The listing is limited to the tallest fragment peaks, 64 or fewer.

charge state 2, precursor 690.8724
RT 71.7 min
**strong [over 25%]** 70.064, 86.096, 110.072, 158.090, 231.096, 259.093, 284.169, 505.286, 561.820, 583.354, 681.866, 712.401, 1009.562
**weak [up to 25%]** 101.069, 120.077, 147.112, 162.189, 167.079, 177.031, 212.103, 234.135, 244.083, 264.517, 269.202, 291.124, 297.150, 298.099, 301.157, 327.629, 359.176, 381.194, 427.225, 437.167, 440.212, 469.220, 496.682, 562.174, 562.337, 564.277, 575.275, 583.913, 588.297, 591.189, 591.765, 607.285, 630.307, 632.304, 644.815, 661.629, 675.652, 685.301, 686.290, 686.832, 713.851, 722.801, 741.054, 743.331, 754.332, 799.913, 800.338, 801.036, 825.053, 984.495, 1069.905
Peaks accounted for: 70.064 -> Imm-P | 86.096 -> Imm-L/I | 110.072 -> Imm-H | 147.112 -> y1 | 231.096 -> a2 | 259.093 -> b2 | 284.169 -> y2 | 469.220 -> b4 | 505.286 -> y9 2+ | 561.820 -> y10 2+ | 583.354 -> y5 | 681.866 -> parent-H2O 2+ | 712.401 -> y6 | 1009.562 -> y9
Sequence: EELPSLESLVHK - very strong, 99%
Mods: none
Molecular formula: C61H101N15O21
Precursor mass error: +0.4 ppm
Share of listed intensity explained: 42%
Neutral mass: 1379.730 Da
Residues the ladder does not order: S5-L6, S8-V10

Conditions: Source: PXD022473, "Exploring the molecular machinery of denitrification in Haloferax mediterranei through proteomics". The specimen is from Haloferax mediterranei ATCC 33500. Experimental condition: strain: R-4 (ATCC 33500); material: membrane fraction (detergent micelles); genotype: wild type; treatment: anaerobic with 50 mM nitrate (denitrifying); time: 6 days anaerobic incubation; medium: 20% salt water with 0.5% yeast extract; extract: Triton X-100 solubilised membrane proteins; method: reversed-phase peptide LC, positive ESI QTOF, Auto MS/MS. Enzyme used for proteolysis: trypsin. Method used for fragmentation: CID.